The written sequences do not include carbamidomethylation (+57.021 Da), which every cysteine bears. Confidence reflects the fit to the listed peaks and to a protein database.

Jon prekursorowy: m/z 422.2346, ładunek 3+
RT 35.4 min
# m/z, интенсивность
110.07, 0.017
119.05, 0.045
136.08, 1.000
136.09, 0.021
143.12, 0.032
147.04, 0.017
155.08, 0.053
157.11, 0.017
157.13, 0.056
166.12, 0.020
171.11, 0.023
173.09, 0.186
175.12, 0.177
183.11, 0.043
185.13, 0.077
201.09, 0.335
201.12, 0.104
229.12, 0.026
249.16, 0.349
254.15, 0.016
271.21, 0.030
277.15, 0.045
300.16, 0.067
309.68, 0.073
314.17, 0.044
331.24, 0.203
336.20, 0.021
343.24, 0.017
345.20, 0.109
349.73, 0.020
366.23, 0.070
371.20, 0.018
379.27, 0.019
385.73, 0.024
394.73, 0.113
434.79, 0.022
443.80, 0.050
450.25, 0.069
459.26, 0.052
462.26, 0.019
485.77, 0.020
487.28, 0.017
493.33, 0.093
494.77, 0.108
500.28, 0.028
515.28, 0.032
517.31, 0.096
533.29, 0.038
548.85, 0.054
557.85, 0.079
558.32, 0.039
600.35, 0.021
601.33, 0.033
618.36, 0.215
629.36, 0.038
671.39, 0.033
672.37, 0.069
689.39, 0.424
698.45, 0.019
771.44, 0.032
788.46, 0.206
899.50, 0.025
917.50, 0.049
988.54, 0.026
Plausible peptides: {"YLAEVATGEK(me2)R": "fairly high, 90%"}
PTMs: dimethylation on K10 | Elemental formula: C56H93N15O18 | Theoretical neutral mass: 1263.6823 Da | Matched intensity: 85% | Bonds covered: 8 of 10 | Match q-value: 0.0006 | Source protein: 14-3-3 protein gamma (Ywhag, P61982) | Stretches of unproven order: Y1-L2, G8-E9
Ion assignments: immonium Y (136.08), internal-VA-CO (143.12), internal-AT-H2O (155.08), y1-H2O (157.11), internal-LA-CO (157.13), y2²⁺ (166.12), internal-VA (171.11), internal-AT (173.09), y1 (175.12), internal-LA (185.13), internal-AE (201.09), internal-EV-CO (201.12), internal-EV (229.12), a2 (249.16), b2 (277.15), internal-AEV (300.16), y5²⁺ (309.68), internal-LAE (314.17), y2 (331.24), y6-H2O²⁺ (336.20), y6²⁺ (345.20), y7-H2O²⁺ (385.73), y7²⁺ (394.73), y8-H2O²⁺ (450.25), y8²⁺ (459.26), y9-H2O²⁺ (485.77), y9²⁺ (494.77), y4-NH3 (500.28), y4 (517.31), y5-H2O (600.35), y5-NH3 (601.33), y5 (618.36), y6-H2O (671.39), y6-NH3 (672.37), y6 (689.39), y7-NH3 (771.44), y7 (788.46), y8-H2O (899.50), y8 (917.50), y9 (988.54)

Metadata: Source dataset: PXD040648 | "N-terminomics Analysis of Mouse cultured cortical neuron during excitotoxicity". Sample from Mus musculus. The study asks which neuronal proteins are proteolytically processed during glutamate-induced excitotoxicity, using N-terminomics (TAILS) on cultured mouse cortical neurons. Untreated neurons and neurons treated with 100 µM glutamate, with or without 20 µM calpeptin, for 30 or 240 min were differentially dimethyl-labelled and combined 1:1, in three biological replicates. These runs appear to be fractions of a calpeptin plus glutamate, 240 min, replicate 3 mix. RIPA lysates, acetone precipitation, reduction/alkylation, light/heavy formaldehyde dimethylation, 1:1 mixing, trypsin digestion, polyglycerol-aldehyde negative selection of N-terminal peptides (TAILS), SDB-RPS desalting, fractionation, LC-MS/MS on LTQ-Orbitrap. The protease used was trypsin. Mass spectrometer LTQ Orbitrap, fragmentation HCD.